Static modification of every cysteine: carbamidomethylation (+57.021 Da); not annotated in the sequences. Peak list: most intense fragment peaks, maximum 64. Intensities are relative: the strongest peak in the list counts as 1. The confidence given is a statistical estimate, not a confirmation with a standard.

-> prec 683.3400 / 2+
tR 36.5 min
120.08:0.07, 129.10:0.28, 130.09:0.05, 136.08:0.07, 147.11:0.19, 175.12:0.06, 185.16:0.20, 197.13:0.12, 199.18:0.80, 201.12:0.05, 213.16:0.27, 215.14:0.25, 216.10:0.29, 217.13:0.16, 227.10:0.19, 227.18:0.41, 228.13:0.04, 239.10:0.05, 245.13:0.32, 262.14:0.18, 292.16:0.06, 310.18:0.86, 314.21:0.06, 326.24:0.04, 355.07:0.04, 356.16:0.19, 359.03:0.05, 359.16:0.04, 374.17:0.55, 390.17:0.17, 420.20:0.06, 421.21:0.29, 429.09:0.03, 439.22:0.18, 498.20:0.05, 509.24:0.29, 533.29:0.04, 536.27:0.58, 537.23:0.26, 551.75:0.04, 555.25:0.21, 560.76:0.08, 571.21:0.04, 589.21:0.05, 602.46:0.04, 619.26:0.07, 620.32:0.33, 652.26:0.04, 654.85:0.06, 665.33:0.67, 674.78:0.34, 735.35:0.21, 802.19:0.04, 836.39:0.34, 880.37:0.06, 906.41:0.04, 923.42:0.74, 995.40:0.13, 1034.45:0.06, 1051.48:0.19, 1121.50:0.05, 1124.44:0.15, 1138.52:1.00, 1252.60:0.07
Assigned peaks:
175.12,y1
199.18,a2
227.18,b2
314.21,b3
420.20,y3
533.29,y4
560.76,y10-H2O++
620.32,y5
735.35,y6
836.39,y7
906.41,y8-NH3
923.42,y8
1034.45,y9-NH3
1051.48,y9
1121.50,y10-NH3
1138.52,y10
Possible sequences:
- ILSQSTDSLNMR at M+1 | strong, 90%
PTMs: none
Molecular formula: C55H97N17O21S
Calculated mass: 1363.6766 Da
Matched intensity: 35%
Bond coverage: 9 of 11
Source protein: Rho guanine nucleotide exchange factor 2 (ARHGEF2, Q92974)
Position in protein: 170-181
Protein's organism: Homo sapiens
Order not shown by the fragments: N10-M11

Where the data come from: The sample comes from Homo sapiens. The protease here was trypsin. The method of fragmentation was HCD.